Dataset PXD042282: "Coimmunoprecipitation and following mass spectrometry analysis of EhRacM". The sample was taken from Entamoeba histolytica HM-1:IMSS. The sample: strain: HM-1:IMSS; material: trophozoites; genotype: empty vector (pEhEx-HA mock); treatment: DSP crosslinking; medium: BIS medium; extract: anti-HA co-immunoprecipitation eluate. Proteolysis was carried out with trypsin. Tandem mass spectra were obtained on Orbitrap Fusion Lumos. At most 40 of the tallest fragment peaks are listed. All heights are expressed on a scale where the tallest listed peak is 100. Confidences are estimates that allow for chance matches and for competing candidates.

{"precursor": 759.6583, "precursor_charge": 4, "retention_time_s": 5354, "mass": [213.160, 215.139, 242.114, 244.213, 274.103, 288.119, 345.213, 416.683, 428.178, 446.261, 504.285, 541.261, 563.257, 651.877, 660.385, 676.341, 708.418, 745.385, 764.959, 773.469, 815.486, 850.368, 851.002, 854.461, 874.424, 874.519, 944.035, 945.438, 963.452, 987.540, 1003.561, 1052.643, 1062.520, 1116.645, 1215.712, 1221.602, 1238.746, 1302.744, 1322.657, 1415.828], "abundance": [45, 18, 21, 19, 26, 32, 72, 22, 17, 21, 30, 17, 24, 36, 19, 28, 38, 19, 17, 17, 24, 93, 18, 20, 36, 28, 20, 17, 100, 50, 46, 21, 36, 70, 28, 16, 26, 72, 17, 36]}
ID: DATPAHEQIVSGEATLLSVLETLRPLM[Oxidation]K
Probability: 0.99
Modified residues: oxidation on M27 | Theoretical neutral mass: 3034.6009 Da | Error: +1.1 ppm | Explained intensity: 72% | Bond coverage: 17 of 27 | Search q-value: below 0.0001 | Order taken from the database: D1-T3, P4-Q8, G12-E13, P25-K28
Annotation:
963.452 b9
850.368 b8
1302.744 y11
1116.645 y9
1003.561 y8
708.418 y12 2+
1415.828 y12
1062.520 b10
651.877 y11 2+
288.119 b3
504.285 y4
676.341 int(PAHEQI)
1215.712 y10
874.519 y7
274.103 int(SGE)
1238.746 y11-CH4SO
815.486 y14 2+
563.257 int(PAHEQ)
416.683 b8-H2O 2+
1052.643 y9-CH4SO
944.035 y17 2+
660.385 y5
851.002 y15 2+
215.139 int(TL)
945.438 b9-H2O
764.959 y13 2+
773.469 y6
Another precursor seems to contribute: VLLDAVQDVTSFLENNATPTK/3 at m/z 759.07, with b2 213.160, y3 345.213, y4 446.261, y7 745.385, b8 854.461, y8 874.424, y11 1221.602, y12 1322.657